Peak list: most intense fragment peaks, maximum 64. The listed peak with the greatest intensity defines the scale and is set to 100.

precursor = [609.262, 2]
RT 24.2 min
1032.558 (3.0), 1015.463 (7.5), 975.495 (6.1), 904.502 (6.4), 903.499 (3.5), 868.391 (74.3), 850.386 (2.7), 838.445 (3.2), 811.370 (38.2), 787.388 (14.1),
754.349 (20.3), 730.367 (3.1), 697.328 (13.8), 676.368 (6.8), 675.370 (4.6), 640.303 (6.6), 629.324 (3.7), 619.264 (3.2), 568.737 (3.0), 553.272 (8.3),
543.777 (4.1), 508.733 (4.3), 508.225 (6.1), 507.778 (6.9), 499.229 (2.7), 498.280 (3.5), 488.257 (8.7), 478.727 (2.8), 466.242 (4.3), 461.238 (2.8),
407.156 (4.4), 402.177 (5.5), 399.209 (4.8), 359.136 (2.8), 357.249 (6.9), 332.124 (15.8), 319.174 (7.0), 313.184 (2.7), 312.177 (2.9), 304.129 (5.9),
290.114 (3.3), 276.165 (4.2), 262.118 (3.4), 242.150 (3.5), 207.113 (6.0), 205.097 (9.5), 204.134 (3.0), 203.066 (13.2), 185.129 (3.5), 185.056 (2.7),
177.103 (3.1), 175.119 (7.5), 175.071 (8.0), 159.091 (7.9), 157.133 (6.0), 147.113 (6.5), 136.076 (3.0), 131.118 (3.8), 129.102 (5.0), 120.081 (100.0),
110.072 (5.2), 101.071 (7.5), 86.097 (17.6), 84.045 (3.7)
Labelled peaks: immonium F 120.081, a2 175.071, y1 175.119, int FG-CO 177.103, b2-H2O 185.056, b2 203.066, int FG 205.097, int FGG 262.118, y3 319.174, b3-H2O 332.124, b4 407.156, y4 466.242, y11-H2O++ 499.229, y5 553.272, y6 640.303, y7 697.328, y8 754.349, y9 811.370, y10-H2O 850.386, y10 868.391, y11 1015.463
ID: DSFGGGGSSFGSR
Reliability: 99%
Modified residues: none
Share of listed intensity explained: 62%
Bond coverage: 10 of 12
Protein's organism: Psylliodes chrysocephalus
Residues whose order the peaks leave open: D1-S2, G11-S12

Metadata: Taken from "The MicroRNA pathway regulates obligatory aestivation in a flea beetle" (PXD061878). The sample was obtained from Psylliodes chrysocephalus. Sample details: material: whole body, adult females (pool of 4). Enzyme: trypsin. How were the spectra acquired? On Q Exactive, using HCD.